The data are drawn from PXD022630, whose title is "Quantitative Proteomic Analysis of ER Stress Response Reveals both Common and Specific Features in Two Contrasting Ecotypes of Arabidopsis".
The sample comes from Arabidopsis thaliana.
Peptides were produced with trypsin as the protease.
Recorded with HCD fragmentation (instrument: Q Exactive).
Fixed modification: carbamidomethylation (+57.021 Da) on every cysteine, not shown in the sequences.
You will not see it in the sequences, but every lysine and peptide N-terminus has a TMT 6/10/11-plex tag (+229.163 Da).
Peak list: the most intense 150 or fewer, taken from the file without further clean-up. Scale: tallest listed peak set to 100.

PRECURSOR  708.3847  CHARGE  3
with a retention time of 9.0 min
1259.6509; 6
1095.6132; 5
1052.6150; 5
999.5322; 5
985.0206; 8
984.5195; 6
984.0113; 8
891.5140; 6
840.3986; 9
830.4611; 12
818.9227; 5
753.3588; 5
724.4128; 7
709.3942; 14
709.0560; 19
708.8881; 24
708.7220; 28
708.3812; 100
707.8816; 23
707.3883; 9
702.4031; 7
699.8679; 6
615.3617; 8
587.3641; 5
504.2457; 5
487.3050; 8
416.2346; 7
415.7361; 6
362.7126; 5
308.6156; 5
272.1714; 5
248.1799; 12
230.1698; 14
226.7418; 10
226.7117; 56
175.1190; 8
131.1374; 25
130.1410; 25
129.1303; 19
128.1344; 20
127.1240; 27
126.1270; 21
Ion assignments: 175.12 y1+; 272.17 y2+; 724.41 y6+; 362.71 y6++; 818.92 y15++; 487.31 b3+; 615.36 b4+; 702.40 b5+; 830.46 b6+; 891.51 y8-NH3+; 587.36 a4+; 708.38 parent+++; 230.17 tag ion; 126.13 reporter; 127.12 reporter; 128.13 reporter; 129.13 reporter; 130.14 reporter; 131.14 reporter; 708.72 parent+++ iso1; 709.06 parent+++ iso2; 709.39 parent+++ iso3
Plausible peptides:
  GLSQSQQAGEIAPAQRPR	90%
Monoisotopic mass: 2122.1446 Da | Mass error: -5.8 ppm | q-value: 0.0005 | Order not shown by the fragments: G1-S3, Q7-A12, P13-R16